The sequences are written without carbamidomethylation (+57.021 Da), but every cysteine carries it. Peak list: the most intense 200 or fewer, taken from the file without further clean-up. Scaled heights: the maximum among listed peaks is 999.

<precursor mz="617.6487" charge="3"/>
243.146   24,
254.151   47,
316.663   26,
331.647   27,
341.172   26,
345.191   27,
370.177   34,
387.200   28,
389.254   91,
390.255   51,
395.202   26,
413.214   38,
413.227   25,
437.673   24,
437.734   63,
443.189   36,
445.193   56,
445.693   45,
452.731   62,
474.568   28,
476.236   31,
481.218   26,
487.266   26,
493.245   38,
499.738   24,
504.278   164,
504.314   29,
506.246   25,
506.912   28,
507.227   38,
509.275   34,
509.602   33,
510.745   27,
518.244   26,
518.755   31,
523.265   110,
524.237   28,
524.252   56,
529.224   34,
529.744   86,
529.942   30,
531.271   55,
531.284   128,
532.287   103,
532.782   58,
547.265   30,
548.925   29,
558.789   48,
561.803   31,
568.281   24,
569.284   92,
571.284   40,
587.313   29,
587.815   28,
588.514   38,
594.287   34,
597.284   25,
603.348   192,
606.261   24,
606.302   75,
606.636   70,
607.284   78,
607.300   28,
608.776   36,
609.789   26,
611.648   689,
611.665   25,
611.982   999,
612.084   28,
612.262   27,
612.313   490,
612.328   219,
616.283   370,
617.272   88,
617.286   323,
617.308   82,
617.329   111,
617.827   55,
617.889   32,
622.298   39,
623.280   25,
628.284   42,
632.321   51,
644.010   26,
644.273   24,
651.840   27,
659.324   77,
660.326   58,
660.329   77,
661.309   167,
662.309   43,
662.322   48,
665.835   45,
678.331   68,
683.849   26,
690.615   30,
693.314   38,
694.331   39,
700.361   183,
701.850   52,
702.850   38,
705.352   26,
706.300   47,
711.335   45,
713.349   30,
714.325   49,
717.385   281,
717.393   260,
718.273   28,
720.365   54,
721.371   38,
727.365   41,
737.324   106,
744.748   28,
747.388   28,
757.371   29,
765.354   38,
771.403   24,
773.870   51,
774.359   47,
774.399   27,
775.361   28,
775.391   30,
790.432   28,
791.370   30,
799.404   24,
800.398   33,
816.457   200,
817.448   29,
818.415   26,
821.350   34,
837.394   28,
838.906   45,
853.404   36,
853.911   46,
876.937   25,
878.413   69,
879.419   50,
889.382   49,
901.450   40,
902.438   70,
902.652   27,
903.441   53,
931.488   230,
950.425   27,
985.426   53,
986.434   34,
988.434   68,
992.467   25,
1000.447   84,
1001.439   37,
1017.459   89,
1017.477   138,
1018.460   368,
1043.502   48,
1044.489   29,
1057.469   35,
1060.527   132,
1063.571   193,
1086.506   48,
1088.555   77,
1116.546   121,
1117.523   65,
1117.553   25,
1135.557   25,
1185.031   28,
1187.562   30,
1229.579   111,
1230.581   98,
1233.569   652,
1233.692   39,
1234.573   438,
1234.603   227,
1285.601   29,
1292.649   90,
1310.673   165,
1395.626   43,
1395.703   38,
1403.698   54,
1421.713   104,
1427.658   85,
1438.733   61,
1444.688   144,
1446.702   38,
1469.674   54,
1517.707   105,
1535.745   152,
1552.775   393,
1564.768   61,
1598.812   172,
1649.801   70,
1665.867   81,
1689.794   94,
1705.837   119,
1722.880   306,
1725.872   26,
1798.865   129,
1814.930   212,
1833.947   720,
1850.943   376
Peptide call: QGINQHLEDVNVDNKK, probability 99%
Formula: C77H127N25O28
Calculated mass: 1849.9282 Da
Cleavages seen: 13 of 15
Precursor neutral mass: 1849.924 Da
Ion assignments:
y3	389.254
y4	504.278
y5	603.348
y6	717.385
y7	816.457
y8	931.488
y9	1060.527
y10^2	587.313
y11	1310.673
y12	1438.733
y13	1552.775
y14	1665.867
y15	1722.880
b4	413.214
b6	678.331
b9^2	518.244
y6-NH3	700.361
y9-NH3	1043.502
y11-H2O	1292.649
y12-NH3	1421.713
y13-NH3	1535.745
y15-NH3	1705.837
b4-H2O	395.202
b5-H2O	523.265
b5-NH3	524.252
b6-H2O	660.329
b6-NH3	661.309
b7-NH3	774.399
b8-H2O	902.438
b9-H2O	1017.477
b9-NH3	1018.460
b10-H2O	1116.546
b10-NH3	1117.523
b13-H2O	1444.688
prec-H2O^3	611.648
prec-NH3^3	611.982
prec	1850.943
internal-NK	243.146
internal-NVDN	443.189
y3+i	390.255
y10^2+i	587.815
prec-NH3^3+i	612.313
b6-NH3+i	662.309
b8-H2O+i	903.441
b10-H2O+i	1117.553

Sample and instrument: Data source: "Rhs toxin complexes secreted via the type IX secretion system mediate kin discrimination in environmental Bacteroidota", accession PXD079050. Origin (species): Chryseobacterium nematophagum. Peptides were produced with trypsin as the protease. Acquisition instrument: timsTOF HT.